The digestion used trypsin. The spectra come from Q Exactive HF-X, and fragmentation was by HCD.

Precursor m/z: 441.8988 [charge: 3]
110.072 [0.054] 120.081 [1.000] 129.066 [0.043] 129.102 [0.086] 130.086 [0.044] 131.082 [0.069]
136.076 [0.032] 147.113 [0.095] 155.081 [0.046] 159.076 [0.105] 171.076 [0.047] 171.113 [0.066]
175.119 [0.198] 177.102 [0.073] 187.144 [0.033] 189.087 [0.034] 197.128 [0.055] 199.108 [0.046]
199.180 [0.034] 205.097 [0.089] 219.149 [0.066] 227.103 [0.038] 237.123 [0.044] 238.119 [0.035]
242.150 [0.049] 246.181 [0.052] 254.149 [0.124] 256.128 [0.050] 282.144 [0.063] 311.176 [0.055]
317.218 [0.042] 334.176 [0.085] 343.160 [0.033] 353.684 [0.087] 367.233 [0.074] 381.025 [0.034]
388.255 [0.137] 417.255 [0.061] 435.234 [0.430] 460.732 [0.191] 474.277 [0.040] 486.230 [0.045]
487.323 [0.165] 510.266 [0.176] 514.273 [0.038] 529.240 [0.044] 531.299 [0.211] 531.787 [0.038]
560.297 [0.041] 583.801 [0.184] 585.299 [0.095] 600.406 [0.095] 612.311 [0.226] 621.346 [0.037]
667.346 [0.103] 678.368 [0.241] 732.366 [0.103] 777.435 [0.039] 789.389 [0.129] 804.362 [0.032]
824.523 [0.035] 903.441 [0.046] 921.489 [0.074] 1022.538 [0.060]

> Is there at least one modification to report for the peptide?
Yes, the peptide has a diglycine remnant of ubiquitin on K10.

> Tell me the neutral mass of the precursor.
The neutral mass is 1322.675 Da, from (m/z − 1.00728) × 3.

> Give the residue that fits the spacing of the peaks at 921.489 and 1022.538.
Delta = 101.049; match: threonine (T) (residue mass 101.048).

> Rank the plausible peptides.
FGPTGSVFNK[GG]R, secure, 99%

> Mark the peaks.
Imm-F	120.081
y1	175.119
a2	177.102
b2	205.097
int. GPT-H2O	238.119
int. GPT	256.128
int. SVF	334.176
int. PTGS	343.160
y2	417.255
y3-NH3	514.273
b6-H2O	529.240
y3	531.299
y9²⁺	560.297
y4	678.368
y5	777.435
y7	921.489
y8	1022.538

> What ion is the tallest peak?
m/z 120.081 is due to Imm-F, that is, the immonium ion of phenylalanine.

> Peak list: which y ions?
y1, y2, y3, y4, y5, y7, y8 and y9.

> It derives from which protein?
Translation initiation factor 4F, ribosome/mRNA-bridging subunit (EIF-4G) (A0A0F7SGR1), residues 1423 to 1433.

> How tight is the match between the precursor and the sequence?
theoretical_mz=441.8983; error=+1.1 ppm.